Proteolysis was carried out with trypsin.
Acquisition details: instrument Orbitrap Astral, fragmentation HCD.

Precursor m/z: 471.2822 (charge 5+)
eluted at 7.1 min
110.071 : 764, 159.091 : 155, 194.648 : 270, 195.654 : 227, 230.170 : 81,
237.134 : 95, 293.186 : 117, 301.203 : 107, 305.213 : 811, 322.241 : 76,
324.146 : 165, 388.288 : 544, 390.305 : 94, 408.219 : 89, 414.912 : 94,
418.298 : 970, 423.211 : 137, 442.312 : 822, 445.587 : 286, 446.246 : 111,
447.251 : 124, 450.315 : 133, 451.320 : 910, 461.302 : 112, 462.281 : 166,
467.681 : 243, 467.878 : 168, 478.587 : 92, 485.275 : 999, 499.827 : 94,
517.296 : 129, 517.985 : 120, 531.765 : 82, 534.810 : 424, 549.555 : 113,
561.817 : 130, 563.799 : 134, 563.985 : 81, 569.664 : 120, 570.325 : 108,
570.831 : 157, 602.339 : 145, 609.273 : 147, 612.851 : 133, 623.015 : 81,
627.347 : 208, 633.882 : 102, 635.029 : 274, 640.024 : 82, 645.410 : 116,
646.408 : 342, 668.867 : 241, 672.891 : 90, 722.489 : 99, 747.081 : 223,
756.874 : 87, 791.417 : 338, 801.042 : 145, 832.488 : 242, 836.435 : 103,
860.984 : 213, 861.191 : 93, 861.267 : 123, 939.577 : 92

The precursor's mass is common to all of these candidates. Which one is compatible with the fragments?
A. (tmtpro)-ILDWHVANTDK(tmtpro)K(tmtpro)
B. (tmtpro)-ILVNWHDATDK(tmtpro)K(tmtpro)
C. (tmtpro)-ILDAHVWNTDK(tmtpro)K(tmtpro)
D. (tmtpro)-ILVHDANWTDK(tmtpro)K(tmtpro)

A. b and y ions matched: 11 for A, 5 for B, 8 for C and 5 for D.

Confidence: very high
Fragment ions:
451.320 → y1
442.312 → y2^2
499.827 → y3^2
569.664 → y9^3
418.298 → b1
646.408 → b3
832.488 → b4
485.275 → b5^2
534.810 → b6^2
570.325 → b7^2
627.347 → b8^2
633.882 → y6-H2O^2
668.867 → b9-H2O^2
390.305 → a1
467.681 → p-H2O^5
467.878 → p-NH3^5
237.134 → internal HV
324.146 → internal WH
423.211 → internal WHV
110.071 → Imm-H
159.091 → Imm-W
305.213 → intact tag